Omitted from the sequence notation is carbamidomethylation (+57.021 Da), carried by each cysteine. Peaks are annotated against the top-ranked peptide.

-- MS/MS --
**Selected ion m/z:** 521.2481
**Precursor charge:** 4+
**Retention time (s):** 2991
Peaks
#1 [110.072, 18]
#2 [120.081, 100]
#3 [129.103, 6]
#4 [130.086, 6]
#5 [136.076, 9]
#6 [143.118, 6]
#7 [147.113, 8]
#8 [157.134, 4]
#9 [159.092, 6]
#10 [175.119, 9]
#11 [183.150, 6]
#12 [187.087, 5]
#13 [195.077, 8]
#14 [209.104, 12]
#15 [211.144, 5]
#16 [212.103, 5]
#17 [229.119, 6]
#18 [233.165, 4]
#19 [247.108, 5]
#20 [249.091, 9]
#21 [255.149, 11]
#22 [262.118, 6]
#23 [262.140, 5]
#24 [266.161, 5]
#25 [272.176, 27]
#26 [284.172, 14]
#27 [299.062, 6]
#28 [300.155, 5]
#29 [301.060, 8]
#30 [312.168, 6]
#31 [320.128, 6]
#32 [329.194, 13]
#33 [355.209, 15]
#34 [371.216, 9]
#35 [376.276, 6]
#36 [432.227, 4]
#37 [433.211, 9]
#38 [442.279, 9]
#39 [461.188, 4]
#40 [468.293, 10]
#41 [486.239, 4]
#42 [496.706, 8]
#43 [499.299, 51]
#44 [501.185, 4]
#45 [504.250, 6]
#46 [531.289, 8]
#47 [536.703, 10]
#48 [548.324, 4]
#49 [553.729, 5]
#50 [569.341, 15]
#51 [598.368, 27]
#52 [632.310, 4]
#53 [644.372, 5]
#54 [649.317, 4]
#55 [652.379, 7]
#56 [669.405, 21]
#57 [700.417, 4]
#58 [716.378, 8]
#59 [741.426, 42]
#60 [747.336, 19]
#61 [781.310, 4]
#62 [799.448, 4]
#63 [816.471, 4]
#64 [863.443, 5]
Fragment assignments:
120.081	Imm-F
110.072	Imm-H
569.341	y5
355.209	y3
284.172	y2
468.293	y4
195.077	b2-NH3
147.113	y1
716.378	y6
652.379	y6-CH4SO
129.103	y1-H2O
130.086	y1-NH3
300.155	VEA internal
863.443	y7
266.161	y2-H2O
212.103	b2
553.729	b10++
432.227	y7++
799.448	y7-CH4SO
Possible identities: {"NPNDNDHVEAIFM[Oxidation]TLAHK": "99%"}
Mods: oxidation on M13 | Elemental formula: C89H136N26O30S | Error: -0.2 ppm | Explained intensity: 36% | Backbone bonds with an ion: 9 of 17 | From protein: Ras-related protein Rab-33B (RAB33B, Q9H082) | Protein positions: 181-198 | Observed mass: 2080.963 Da
Likely interfering peptide: M[Oxidation]TALAQDFAVGLGPR, charge 3, m/z 521.60; its peaks: y1 175.119, b2 249.091, b3 320.128, y3 329.194, b4 433.211, y4 442.279, y5 499.299, b5 504.250, y6 598.368, b6 632.310, y7 669.405, b7 747.336, y8 816.471

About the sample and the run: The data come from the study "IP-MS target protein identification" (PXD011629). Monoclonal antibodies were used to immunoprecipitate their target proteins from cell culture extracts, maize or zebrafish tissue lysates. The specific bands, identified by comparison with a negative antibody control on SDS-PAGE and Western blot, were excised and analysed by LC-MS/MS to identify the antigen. Sample conditions: material: SDS-PAGE gel band of immunoprecipitate; treatment: immunoprecipitation with monoclonal antibody; extract: antibody pull-down, in-gel digest. Protein cleavage by trypsin. Fragmented using HCD.